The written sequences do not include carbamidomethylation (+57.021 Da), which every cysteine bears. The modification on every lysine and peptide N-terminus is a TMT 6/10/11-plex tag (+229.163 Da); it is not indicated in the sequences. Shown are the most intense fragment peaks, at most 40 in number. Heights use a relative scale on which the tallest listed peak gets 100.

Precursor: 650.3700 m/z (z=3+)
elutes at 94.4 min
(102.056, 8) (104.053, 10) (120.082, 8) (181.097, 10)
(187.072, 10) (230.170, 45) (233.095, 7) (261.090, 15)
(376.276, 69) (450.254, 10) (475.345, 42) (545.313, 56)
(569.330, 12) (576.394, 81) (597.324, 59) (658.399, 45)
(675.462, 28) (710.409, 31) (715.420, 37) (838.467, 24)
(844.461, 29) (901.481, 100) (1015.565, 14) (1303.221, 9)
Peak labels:
102.056: E immonium
104.053: M immonium
187.072: internal-GE
230.170: whole tag
233.095: internal-ME-CO
261.090: internal-ME
376.276: y1
475.345: y2
545.313: b3
576.394: y3
658.399: b4
675.462: y4
715.420: b5
844.461: b6
901.481: b7
Putative peptide: LSDIGEGIMEVTVK - 99%
Precursor mass error: -3.8 ppm; Explained intensity: 77%; Bond coverage: 9 of 13; Protein match: Dihydrolipoamide acetyltransferase component of pyruvate dehydrogenase complex (dbt, Q5BKV3); Location: 68-81; Organism: Danio rerio

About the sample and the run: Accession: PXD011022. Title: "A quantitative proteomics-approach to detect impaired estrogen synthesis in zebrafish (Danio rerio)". Sample source (organism): Danio rerio. Enzymatic digestion was performed using trypsin. Measured on Q Exactive.